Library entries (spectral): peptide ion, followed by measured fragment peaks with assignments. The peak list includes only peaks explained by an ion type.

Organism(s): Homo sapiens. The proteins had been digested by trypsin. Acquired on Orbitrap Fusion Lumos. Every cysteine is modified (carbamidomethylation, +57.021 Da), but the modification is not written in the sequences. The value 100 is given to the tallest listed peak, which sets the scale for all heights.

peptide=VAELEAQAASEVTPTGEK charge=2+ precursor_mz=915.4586
  171.11, 28 b2
  201.09, 15 internal AE
  215.14, 15 internal EL-CO
  243.13, 20 internal EL
  300.15, 47 b3
  314.17, 20 internal AEL
  333.18, 12 y3
  443.21, 12 internal AELE
  531.27, 100 y5
  632.32, 52 y6
  731.39, 20 y7
  860.42, 12 y8
  947.46, 27 y9
  1018.50, 45 y10
  1089.53, 42 y11
  1217.60, 19 y12
  1288.63, 29 y13
  1417.67, 27 y14
How sure: near certain, 99%